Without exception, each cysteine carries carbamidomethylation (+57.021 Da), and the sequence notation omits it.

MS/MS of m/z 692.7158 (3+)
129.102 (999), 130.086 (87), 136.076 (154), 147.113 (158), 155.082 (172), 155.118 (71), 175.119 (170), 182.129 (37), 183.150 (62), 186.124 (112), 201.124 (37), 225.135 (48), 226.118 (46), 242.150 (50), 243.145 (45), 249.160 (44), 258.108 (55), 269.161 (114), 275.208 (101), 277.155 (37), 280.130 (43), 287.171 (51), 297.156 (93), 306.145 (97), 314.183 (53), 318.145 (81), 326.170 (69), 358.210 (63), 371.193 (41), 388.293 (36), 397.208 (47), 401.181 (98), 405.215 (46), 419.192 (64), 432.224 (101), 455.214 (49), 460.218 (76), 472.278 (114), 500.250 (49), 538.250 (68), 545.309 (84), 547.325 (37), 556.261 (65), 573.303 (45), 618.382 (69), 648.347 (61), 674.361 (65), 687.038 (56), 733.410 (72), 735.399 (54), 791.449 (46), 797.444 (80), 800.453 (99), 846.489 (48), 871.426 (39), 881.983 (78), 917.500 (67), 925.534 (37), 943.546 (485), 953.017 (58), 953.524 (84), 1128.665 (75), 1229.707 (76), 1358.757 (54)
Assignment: [Carbamyl]-KAAYLQETGKPLDETLKK
Probability: 99%
Modifications: carbamylation on the N-terminus; Theoretical neutral mass: 2075.1263 Da; Matched intensity: 74%; Taxon: Homo sapiens; Order not fixed by the main ion series: L5-Q6, G9-K10, E14-T15
Identified fragments: y_1-H2O (129.102), y_1-NH3 (130.086), imm. Y (136.076), y_1 (147.113), int. GK (186.124), b_2-H2O (225.135), b_2-NH3 (226.118), int. LQ (242.150), b_2 (243.145), int. YL-CO (249.160), int. QE (258.108), int. TGK-H2O (269.161), y_2 (275.208), int. YL (277.155), int. TGK (287.171), b_3-NH3 (297.156), int. AAY (306.145), b_3 (314.183), int. PLD (326.170), int. LQE (371.193), y_3 (388.293), int. YLQ (405.215), int. PLDE (455.214), b_4-NH3 (460.218), y_8(2+) (472.278), int. PLDET (556.261), b_5-NH3 (573.303), y_5 (618.382), parent-NH3(3+) (687.038), y_6 (733.410), y_13-NH3(2+) (735.399), y_14-H2O(2+) (791.449), y_14(2+) (800.453), y_7 (846.489), y_15(2+) (881.983), y_16(2+) (917.500), y_8-H2O (925.534), y_8 (943.546), y_17(2+) (953.017), y_17(2+)+i (953.524), y_10 (1128.665), y_11 (1229.707), y_12 (1358.757)

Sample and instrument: Organism(s): Homo sapiens. Experimental condition: clinical group: histologically normal; time: adult; material: natural killer cells; extract: basic reversed-phase peptide fractionation; method: basic reversed-phase fractionation, LTQ Orbitrap Elite; fraction: 26. Fragmented using HCD.